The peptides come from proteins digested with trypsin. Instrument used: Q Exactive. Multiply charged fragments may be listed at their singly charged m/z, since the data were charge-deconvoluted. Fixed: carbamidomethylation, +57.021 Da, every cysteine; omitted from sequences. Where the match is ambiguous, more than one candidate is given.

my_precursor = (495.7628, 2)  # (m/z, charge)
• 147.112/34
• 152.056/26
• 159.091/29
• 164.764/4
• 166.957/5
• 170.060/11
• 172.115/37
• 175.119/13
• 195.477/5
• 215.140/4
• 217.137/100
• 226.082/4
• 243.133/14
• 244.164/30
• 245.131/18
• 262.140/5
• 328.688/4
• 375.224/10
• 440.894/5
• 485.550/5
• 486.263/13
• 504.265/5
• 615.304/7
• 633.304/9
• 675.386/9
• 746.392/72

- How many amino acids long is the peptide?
  Its length is 8 residues.

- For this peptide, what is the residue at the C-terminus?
  K (lysine).

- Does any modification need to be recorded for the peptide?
  The answer is no.

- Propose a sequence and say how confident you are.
    MIIEELDK: 0.99

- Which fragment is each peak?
  y1 +K 147.112, y2 +D 262.140, y3 +L 375.224, y4 +E 504.265, y5 +E 633.304, y6 +I 746.392, b2 +MI 245.131, a2 217.137, IE-CO internal 215.140, IE internal 243.133